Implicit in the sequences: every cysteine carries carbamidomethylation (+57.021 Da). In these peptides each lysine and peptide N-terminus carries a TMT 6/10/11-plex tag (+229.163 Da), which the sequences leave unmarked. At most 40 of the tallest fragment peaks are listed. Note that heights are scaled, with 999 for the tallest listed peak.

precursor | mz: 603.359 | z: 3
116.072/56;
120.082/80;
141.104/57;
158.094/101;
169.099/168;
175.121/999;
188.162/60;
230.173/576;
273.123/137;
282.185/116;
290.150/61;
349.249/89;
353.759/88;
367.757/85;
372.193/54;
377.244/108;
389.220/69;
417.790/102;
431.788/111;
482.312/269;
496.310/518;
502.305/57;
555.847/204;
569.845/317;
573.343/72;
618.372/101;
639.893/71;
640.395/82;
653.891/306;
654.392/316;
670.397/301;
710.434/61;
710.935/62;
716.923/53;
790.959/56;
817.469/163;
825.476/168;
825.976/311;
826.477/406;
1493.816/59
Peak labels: 175.121: y1, 290.150: y2, 389.220: y3, 502.305: y4, 573.343: y5, 670.397: y6, 817.469: y7, 377.244: b1, 367.757: b2++, 431.788: b3++, 496.310: b4++, 569.845: b5++, 618.372: b6++, 653.891: b7++, 710.434: b8++, 158.094: y1-NH3, 273.123: y2-NH3, 372.193: y3-NH3, 349.249: a1, 141.104: PA-CO internal, 169.099: PA internal, 282.185: PAI internal, 120.082: imm F, 230.173: intact tag, 654.392: b7++ iso1, 710.935: b8++ iso1
Candidate peptides:
1. FKQEFPAIVDR 99%
Formula: C79[13C]8H136N18[15N]2O21
Theoretical neutral mass: 1807.0398 Da
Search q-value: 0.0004
Neutral mass: 1807.055 Da
Residues the ladder does not order: none

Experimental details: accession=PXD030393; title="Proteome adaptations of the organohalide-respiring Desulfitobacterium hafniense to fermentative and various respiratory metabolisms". The sample material stems from Desulfitobacterium hafniense DCB-2. Recorded for this sample: strain: DCB-2; material: cells; extract: OFF-Gel peptide fraction; fraction: 06. The sample was digested using trypsin. Spectra were acquired by HCD fragmentation; the instrument was Orbitrap Fusion Lumos.